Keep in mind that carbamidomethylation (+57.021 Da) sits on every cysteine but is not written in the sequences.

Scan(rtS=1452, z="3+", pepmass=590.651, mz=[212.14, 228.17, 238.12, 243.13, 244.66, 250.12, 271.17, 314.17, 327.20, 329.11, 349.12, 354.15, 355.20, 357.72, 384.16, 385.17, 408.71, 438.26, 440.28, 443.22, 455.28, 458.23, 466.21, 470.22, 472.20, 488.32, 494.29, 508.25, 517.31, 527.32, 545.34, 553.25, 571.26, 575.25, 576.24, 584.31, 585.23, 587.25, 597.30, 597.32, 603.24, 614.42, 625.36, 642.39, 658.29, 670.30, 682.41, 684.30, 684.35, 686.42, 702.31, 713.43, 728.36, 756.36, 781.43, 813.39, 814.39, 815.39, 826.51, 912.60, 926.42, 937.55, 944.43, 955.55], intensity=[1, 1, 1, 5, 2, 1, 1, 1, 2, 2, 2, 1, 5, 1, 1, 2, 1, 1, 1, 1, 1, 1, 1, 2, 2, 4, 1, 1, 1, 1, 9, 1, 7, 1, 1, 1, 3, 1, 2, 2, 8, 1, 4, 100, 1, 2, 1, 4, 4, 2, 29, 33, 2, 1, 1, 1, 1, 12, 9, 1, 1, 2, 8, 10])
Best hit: MTDPSAVLELAPGSILR
How sure: high, 99%
PTMs: none
Formula: C77H132N20O25S
Calculated monoisotopic mass: 1768.9393 Da
Cleavages seen: 8 of 16
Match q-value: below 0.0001
Residues the ladder does not order: M1-A6, S14-R17
Peak assignments: 243.13 [int. LE] | 244.66 [y4^2] | 271.17 [y2-NH3] | 314.17 [int. ELA] | 488.32 [y4] | 527.32 [y5-H2O] | 545.34 [y5] | 575.25 [a6] | 585.23 [b6-H2O] | 597.32 [int. PSAVLE] | 603.24 [b6] | 625.36 [y6-NH3] | 642.39 [y6] | 684.30 [b7-H2O] | 702.31 [b7] | 713.43 [y7] | 815.39 [b8] | 826.51 [y8] | 926.42 [b9-H2O] | 937.55 [y9-H2O] | 944.43 [b9] | 955.55 [y9]

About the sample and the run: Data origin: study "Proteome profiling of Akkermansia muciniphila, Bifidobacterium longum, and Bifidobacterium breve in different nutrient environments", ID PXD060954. In terms of species, the sample is from Akkermansia muciniphila ATCC BAA-835. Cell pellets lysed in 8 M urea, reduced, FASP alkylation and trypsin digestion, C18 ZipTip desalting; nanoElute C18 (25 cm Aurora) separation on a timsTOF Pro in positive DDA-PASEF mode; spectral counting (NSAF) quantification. Conditions of this sample: strain: ATCC BAA-835; treatment: monoculture; medium: BHI base medium; material: cell pellet; time: 24 h. Protease for the digest: trypsin. The instrument used was timsTOF Pro.